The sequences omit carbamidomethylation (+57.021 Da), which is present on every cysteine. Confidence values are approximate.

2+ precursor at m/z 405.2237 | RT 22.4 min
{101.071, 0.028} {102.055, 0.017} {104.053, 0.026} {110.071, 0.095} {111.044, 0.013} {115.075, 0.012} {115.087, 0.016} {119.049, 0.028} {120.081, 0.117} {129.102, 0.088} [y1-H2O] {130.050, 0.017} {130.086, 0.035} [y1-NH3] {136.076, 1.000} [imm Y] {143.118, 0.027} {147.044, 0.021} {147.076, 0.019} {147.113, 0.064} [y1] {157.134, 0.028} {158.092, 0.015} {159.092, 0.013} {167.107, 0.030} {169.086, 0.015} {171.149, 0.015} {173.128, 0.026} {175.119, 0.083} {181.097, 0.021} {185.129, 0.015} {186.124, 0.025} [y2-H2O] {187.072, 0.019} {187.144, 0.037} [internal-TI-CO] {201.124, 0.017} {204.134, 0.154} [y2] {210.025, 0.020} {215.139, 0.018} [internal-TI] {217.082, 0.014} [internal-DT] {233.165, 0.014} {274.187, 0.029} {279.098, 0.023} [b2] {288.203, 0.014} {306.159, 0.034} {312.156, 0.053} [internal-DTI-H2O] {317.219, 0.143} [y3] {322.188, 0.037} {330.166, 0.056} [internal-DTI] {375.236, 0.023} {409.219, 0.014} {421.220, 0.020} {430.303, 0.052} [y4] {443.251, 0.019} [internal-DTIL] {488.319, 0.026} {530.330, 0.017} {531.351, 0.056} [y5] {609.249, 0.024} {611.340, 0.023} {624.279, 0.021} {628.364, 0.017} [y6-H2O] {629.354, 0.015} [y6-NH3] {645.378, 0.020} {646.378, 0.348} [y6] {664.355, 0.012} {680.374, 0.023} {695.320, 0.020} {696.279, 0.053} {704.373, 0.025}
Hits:
1. YDTILGK, 99%
Mods: none; Chemical formula: C37H60N8O12; Precursor mass error: -0.3 ppm; Taxon: Streptomyces albidoflavus; Observed mass: 808.433 Da; Residues whose order the peaks leave open: none

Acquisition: The protease here was trypsin. How were the spectra acquired? On Orbitrap Exploris 480, using HCD.